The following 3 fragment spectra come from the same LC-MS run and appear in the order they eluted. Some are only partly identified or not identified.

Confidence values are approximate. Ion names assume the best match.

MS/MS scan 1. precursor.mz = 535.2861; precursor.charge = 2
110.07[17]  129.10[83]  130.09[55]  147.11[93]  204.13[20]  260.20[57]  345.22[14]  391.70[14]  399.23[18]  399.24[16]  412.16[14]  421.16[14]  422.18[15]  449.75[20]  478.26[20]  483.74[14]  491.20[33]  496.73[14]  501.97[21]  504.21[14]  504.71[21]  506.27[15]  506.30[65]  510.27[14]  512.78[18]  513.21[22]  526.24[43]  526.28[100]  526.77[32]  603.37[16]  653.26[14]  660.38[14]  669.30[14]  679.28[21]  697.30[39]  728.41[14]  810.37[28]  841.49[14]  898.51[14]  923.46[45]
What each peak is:
526.28,p-H2O++
147.11,y1
129.10,y1-H2O
260.20,y2
130.09,y1-NH3
923.46,b8
697.30,b6
526.77,p-NH3++
810.37,b7
679.28,b6-H2O
449.75,y7++
399.23,y6++
110.07,imm H
603.37,y5
898.51,y7
Likeliest peptide: GNTH(cam)TEILK
Probability: 65%
Other possibilities: GNTHTE(cam)ILK (5%)
Positional isomers that this scan does not fully resolve.

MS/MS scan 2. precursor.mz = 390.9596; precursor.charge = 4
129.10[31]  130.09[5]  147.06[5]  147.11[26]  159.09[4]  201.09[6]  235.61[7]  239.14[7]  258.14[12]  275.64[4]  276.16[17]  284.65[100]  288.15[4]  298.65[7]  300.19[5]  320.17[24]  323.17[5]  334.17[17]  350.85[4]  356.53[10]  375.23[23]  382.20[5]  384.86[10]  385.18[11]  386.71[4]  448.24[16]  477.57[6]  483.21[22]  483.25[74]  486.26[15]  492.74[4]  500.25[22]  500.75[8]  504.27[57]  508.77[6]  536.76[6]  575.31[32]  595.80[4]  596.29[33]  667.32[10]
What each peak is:
483.25,y11+++
129.10,y1-H2O
147.11,y1
276.16,y2
258.14,y2-H2O
508.77,y8++
300.19,y5++
130.09,y1-NH3
595.80,y9++
386.71,p-NH3++++
Likeliest peptide: LKEC(pam)C(cam)EKPLLEK
Probability: 90%
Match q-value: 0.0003
Protein match: Albumin (ALB, P02768)

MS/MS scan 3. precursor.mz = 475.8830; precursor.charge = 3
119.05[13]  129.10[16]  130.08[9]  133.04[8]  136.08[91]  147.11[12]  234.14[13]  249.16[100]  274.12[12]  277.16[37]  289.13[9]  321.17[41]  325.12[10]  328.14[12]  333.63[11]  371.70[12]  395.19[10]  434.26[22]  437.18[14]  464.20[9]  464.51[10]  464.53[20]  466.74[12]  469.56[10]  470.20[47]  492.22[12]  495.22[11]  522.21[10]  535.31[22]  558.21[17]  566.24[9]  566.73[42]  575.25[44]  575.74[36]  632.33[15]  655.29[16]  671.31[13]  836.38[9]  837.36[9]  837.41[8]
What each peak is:
249.16,a2
136.08,imm Y
470.20,p-NH3+++
575.25,y10++
566.73,y10-NH3++
321.17,y3
277.16,b2
535.31,y5
434.26,y4
129.10,y1-H2O
632.33,y6
437.18,b3
234.14,y2
371.70,y7-H2O++
147.11,y1
495.22,y9++
130.08,y1-NH3
566.24,y10-H2O++
133.04,imm C(cam)
Likeliest peptide: YIC(cam)DNQD(-h2o)TISSK
Probability: 75%
Other possibilities: YIC(cam)D(-h2o)NQDTISSK (10%)
Positional isomers that this scan does not fully resolve.
Protein match: Albumin (ALB, P02769)

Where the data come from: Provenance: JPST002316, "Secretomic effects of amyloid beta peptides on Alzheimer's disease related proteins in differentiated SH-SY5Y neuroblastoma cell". The origin of the sample is Homo sapiens. Sample conditions: strain: SH-SY5Y; material: culture medium (secretome); differentiation: retinoic acid and BDNF; dose: 100 µg/mL; medium: DMEM with 10% FBS; method: nanoLC ZenoTOF 7600 DDA. Digestion of the proteins employed trypsin. Which fragmentation method? HCD.